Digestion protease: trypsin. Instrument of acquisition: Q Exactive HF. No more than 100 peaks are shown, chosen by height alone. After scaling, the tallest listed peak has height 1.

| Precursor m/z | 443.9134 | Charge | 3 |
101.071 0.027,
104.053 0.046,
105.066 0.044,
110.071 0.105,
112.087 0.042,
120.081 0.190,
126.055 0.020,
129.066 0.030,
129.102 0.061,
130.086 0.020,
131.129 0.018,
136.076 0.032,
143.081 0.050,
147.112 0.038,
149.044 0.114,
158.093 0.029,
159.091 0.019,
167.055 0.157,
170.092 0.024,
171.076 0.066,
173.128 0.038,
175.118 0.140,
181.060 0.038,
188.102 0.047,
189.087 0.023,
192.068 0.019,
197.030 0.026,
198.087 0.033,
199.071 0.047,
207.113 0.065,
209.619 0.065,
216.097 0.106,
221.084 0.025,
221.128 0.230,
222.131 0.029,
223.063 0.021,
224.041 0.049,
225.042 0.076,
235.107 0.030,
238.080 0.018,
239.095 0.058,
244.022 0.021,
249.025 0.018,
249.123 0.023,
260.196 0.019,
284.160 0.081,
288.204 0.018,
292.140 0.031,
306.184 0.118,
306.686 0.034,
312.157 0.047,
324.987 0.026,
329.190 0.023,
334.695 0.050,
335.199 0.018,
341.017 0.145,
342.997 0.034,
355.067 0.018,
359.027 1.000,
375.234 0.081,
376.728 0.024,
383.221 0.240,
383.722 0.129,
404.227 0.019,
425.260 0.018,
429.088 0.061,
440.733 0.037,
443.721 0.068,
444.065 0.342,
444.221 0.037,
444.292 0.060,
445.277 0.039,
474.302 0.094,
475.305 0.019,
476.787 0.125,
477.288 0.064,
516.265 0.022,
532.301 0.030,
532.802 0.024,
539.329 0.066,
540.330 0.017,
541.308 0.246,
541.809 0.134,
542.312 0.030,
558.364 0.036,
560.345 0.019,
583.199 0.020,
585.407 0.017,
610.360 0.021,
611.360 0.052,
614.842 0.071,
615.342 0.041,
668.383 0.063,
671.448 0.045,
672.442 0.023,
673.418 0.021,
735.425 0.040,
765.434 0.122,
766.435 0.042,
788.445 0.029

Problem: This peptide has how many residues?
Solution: Number of residues: 12.

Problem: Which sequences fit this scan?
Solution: TFESIGRPLPGR, probability 99%

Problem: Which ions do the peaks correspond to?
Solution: {"541.308": "y10++", "221.128": "a2+", "120.081": "immonium F", "175.118": "y1+", "541.809": "y10++ isotope", "476.787": "y9++", "614.842": "y11++", "539.329": "y5+", "477.288": "y9++ isotope", "112.087": "immonium R-NH3", "615.342": "y11++ isotope", "735.425": "y7-NH3+", "532.301": "y10-H2O++", "542.312": "y10++ 2nd isotope", "222.131": "a2+ isotope", "158.093": "y1-NH3+", "532.802": "y10-H2O++ isotope", "376.728": "y7++", "329.190": "y3+", "249.123": "b2+", "540.330": "y5+ isotope"}
Another precursor seems to contribute: NTSFDPGHVSIR, charge 3, m/z 443.89; its peaks: b2+ 216.097, y2+ 288.204, y3+ 375.234, y4+ 474.302, y5+ 611.360, y6+ 668.383, y7+ 765.434